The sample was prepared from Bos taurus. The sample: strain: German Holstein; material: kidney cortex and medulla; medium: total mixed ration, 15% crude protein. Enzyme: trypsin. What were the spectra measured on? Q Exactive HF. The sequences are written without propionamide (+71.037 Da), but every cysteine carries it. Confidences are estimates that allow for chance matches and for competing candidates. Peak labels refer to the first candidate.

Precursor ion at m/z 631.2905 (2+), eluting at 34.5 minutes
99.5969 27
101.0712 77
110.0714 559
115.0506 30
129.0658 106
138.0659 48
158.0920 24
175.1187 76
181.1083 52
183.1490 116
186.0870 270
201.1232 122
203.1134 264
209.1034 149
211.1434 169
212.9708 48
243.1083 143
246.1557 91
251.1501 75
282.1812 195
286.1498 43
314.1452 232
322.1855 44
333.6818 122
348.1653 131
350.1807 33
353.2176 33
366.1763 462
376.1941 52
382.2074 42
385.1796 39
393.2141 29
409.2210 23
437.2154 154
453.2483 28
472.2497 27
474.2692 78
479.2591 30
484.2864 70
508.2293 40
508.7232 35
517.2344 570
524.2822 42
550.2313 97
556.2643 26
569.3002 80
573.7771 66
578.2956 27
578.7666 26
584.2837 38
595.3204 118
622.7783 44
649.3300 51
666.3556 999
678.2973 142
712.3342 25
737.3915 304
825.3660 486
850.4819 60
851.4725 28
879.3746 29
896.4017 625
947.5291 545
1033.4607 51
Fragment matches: 175.12 y1 +R, 376.19 y3 +SN, 678.30 y5 +QC, 825.37 y6 +F, 896.40 y7 +A, 1033.46 y8 +H, 517.23 y8(2+), 573.78 y9(2+) +L, 366.18 b3 +DLH, 437.22 b4 +A, 584.28 b5 +F, 712.33 b6 +Q, 158.09 y1-NH3, 879.37 y7-NH3, 508.23 y8-H2O(2+), 508.72 y8-NH3(2+), 348.17 b3-H2O, 201.12 a2, 409.22 a4, 622.78 prec-NH3(2+), 181.11 int(HA-CO), 209.10 int(HA), 251.15 int(LH), 322.19 int(LHA), 101.07 imm Q, 110.07 imm H
Sequence: DLHAFQCSNR
ID confidence: very high
Calculated mass: 1260.5670 Da | Precursor error: -0.4 ppm | Explained intensity: 47% | Bonds covered: 8 of 9 | Protein match: Phenazine biosynthesis-like domain-containing protein (PBLD, Q2HJF4) | Residues: 249-258 | Species: Bos taurus | Neutral mass: 1260.566 Da
Probable second peptide in the scan: AGGQPLAPPPEAR (2+, m/z 630.84): 129.07 b2, 186.09 b3, 246.16 y2, 314.15 b4, 472.25 y4, 524.28 b6, 569.30 y5, 595.32 b7, 666.36 y6, 737.39 y7, 850.48 y8, 947.53 y9